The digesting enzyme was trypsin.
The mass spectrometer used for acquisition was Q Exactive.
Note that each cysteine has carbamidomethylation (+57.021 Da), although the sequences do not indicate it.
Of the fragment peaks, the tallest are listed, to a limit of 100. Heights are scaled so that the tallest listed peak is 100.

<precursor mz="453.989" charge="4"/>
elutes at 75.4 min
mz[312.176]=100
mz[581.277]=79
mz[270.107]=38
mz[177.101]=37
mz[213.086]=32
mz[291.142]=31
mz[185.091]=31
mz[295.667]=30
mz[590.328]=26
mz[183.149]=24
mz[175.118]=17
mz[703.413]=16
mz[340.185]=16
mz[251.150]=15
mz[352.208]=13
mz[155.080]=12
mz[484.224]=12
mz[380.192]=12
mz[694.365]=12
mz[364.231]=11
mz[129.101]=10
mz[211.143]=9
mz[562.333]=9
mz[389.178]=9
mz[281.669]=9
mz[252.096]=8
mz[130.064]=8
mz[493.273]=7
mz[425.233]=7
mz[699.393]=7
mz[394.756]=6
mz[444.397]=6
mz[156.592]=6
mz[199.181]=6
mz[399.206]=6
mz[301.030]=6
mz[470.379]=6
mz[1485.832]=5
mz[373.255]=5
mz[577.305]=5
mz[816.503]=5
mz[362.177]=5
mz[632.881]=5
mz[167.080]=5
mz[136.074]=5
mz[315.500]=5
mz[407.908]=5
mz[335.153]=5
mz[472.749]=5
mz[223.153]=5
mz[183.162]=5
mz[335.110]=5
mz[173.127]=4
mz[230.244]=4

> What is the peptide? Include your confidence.
  DPGFPIELHLIPGDHR: 99%

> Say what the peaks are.
- 175.118: y1+ +R
- 312.176: y2+ +H
- 156.592: y2++
- 484.224: y4+ +GD
- 581.277: y5+ +P
- 291.142: y5++
- 694.365: y6+ +I
- 425.233: y15++++
- 213.086: b2+ +DP
- 270.107: b3+ +G
- 252.096: b3-H2O+
- 185.091: a2+
- 155.080: int PG
- 183.149: int PI-CO
- 211.143: int PI
- 223.153: int LH-CO
- 251.150: int LH
- 340.185: int PIE
- 364.231: int LHL
- 380.192: int ELH
- 493.273: int IELH
- 590.328: int PIELH
- 703.413: int PIELHL